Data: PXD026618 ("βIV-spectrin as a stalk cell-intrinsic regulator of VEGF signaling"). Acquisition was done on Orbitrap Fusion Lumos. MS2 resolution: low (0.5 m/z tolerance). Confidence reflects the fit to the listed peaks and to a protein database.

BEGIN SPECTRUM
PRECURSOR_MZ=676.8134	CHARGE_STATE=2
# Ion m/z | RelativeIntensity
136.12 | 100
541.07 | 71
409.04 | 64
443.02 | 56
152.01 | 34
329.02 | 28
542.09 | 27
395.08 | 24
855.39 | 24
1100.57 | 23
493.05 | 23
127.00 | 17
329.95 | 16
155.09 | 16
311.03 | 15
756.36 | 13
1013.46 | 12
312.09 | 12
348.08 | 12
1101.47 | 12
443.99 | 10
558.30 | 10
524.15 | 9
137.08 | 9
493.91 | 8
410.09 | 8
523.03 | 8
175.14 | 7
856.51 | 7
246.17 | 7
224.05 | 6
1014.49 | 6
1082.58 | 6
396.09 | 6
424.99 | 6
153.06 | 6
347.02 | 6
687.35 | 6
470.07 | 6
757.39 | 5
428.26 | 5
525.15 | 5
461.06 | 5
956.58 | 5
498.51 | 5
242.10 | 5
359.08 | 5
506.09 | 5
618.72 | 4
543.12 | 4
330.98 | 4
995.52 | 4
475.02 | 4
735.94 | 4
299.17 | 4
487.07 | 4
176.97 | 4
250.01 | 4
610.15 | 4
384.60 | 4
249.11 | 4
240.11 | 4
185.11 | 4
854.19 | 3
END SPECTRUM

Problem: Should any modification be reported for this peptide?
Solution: Yes. To report: phosphorylation on S7.

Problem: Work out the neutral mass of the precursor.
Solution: First m/z − 1.00728, then × 2: 1351.612 Da.

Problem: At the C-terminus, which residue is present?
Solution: Arginine, i.e. R.

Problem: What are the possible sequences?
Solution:
1. GPSGTVS[Phospho]EAQLAR [very high]

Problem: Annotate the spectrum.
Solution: a2 at 127.00 | b2 at 155.09 | y1 at 175.14 | b3-H2O at 224.05 | b3 at 242.10 | y2 at 246.17 | b4 at 299.17 | y3 at 359.08 | y5 at 558.30 | y6 at 687.35 | y7-H3PO4 at 756.36 | y7-H3PO4 M+1 at 757.39 | y8-H3PO4 at 855.39 | y8-H3PO4 M+1 at 856.51 | y9-H3PO4 at 956.58 | y10-H3PO4 at 1013.46 | y10-H3PO4 M+1 at 1014.49 | y11-H3PO4 at 1100.57 | y11-H3PO4 M+1 at 1101.47

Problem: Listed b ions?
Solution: b2, b3 and b4.

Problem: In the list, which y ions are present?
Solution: y1, y2, y3, y5 and y6.

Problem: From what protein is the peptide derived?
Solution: Myoferlin (Myof, Q69ZN7), residues 168 to 180.

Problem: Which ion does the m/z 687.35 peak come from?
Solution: You are looking at y6 at m/z 687.35, which corresponds to the last 6 residues (EAQLAR), charge 1+.